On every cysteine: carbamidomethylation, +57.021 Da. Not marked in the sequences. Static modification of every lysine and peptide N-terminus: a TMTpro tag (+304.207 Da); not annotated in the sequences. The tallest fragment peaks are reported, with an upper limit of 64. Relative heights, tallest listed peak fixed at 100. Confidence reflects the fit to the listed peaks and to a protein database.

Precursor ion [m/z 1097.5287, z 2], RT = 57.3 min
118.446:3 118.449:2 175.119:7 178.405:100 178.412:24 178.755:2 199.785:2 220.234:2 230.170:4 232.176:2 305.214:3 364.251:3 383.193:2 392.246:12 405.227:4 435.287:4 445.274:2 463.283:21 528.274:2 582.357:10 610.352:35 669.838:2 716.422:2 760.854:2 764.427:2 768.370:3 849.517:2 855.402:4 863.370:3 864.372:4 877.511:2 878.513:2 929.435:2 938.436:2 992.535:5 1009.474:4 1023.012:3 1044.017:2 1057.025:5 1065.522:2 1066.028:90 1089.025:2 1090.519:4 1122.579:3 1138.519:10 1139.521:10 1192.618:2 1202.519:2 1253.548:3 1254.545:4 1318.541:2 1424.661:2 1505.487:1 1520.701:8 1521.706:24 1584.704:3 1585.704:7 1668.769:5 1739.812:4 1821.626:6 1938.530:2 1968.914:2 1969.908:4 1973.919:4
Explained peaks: y1 +R (175.119), y3 +VM (405.227), y6 +YAE (768.370), y7 +S (855.402), y10 +EAM[Oxidation] (1202.519), y14 (1584.704), b1 +S (392.246), b2 +A (463.283), b3 +F (610.352), b5 +PG (764.427), b6 +I (877.511), b7 +D (992.535), b9 +EA (1192.618), y8-CH4SO (938.436), y9-CH4SO (1009.474), y10-CH4SO (1138.519), y11-CH4SO (1253.548), y14-CH4SO (1520.701), b2-H2O (445.274), a1 (364.251), a2 (435.287), a3 (582.357), a6 (849.517), precursor-CH4SO++ (1065.522), int PGID (383.193), tag ion (305.214), y10-CH4SO iso1 (1139.521), y11-CH4SO iso1 (1254.545)
Hits: {"SAFPGIDEAM[Oxidation]SYAEVMR": "99%"}
Calculated monoisotopic mass: 2193.0407 Da
Bonds covered: 11 of 16
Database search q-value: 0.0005
Protein match: ATPase GET3 (GET3, O43681)
Species: Homo sapiens
Neutral mass: 2193.043 Da
Termini: one end was not made by the enzyme
Stretches of unproven order: P4-G5, E8-A9, Y12-E14, V15-M16

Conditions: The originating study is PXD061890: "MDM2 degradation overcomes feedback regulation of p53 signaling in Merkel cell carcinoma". The sample derives from Homo sapiens. Proteins were cut into peptides with trypsin. Instrument: Orbitrap Fusion Lumos, HCD.